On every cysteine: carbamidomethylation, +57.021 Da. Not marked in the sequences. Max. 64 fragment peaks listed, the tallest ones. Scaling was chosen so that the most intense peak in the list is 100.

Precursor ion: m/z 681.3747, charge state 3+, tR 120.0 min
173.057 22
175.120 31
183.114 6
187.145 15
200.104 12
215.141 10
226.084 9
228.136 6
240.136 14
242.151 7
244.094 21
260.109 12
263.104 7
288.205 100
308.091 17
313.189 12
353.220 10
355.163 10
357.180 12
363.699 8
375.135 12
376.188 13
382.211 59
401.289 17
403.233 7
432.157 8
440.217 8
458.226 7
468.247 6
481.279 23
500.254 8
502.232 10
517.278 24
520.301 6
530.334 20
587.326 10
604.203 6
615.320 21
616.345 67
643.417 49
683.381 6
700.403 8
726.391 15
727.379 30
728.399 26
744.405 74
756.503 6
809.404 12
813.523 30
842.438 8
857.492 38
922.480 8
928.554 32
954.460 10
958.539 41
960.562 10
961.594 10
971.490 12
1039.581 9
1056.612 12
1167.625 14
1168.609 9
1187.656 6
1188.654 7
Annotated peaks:
y1	175.120
internal-LT-CO	187.145
internal-LT	215.141
internal-NE-H2O	226.084
internal-IN	228.136
b2	240.136
internal-IQ	242.151
internal-NE	244.094
internal-DF	263.104
y2	288.205
b3	355.163
internal-INE	357.180
y6-H2O^2	363.699
internal-DFL	376.188
y3	403.233
internal-NELT	458.226
y4-NH3	500.254
b4	502.232
y4	517.278
a5	587.326
b5	615.320
y5	616.345
a6	700.403
y6-H2O	726.391
y6-NH3	727.379
b6	728.399
y6	744.405
b7	842.438
y7	857.492
b8-NH3	954.460
y8	958.539
b8	971.490
Sequences that fit:
1. (pyro)-QKDFLINELTIQVNDLR (very strong, 99%)
Modifications: cyclisation to pyroglutamate on the N-terminus | Precursor error: +8.7 ppm | Share of listed intensity explained: 59% | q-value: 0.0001 | From protein: Troponin I (IscW_ISCW023443, B7QKT0)

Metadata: Organisms in this study: Ixodes scapularis and Oryctolagus cuniculus. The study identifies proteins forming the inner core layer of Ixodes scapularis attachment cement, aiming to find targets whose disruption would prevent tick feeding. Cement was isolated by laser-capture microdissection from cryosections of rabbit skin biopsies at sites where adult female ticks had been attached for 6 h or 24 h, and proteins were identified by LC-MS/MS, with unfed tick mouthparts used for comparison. Conditions of this sample: extract: urea protein extract, trypsin digest. Digestion of the proteins employed trypsin. Mass spectrometer used: Q Exactive HF.